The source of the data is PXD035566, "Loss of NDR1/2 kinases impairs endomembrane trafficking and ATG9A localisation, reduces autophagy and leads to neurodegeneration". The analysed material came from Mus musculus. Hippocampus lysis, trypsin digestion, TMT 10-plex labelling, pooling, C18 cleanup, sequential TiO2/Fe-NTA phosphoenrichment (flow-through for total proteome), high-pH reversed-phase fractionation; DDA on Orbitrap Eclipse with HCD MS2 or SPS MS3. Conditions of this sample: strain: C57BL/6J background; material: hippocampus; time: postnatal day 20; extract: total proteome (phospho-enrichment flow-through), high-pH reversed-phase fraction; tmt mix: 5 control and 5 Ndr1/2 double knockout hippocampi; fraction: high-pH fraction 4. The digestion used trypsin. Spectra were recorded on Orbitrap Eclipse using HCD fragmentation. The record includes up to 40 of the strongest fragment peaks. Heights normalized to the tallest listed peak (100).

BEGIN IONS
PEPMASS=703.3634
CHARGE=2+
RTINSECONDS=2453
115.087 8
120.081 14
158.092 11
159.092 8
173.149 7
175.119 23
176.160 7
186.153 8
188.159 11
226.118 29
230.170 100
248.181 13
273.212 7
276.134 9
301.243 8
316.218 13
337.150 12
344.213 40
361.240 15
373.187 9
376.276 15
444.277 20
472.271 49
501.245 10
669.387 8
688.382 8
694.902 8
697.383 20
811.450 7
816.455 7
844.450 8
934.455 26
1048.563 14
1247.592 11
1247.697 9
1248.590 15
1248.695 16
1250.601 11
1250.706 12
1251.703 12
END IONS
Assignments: 175.119 is y1, 934.455 is y7, 344.213 is b1, 472.271 is b2, 697.383 is b4, 844.450 is b5, 158.092 is y1-NH3, 316.218 is a1, 444.277 is a2, 669.387 is a4, 816.455 is a5, 373.187 is int PQF, 501.245 is int QPQF, 120.081 is imm. F, 230.170 is cleaved tag
Candidates:
1) [+229.1629]-NQPQFQQMR (almost certain, 99%)
Mods: a TMT 6/10/11-plex tag on the N-terminus
Molecular formula: C57[13C]4H97N18[15N]O17S
Error: -0.9 ppm
Matched intensity: 56%
Bond coverage: 5 of 8
Protein's organism: Mus musculus
Measured neutral mass: 1404.712 Da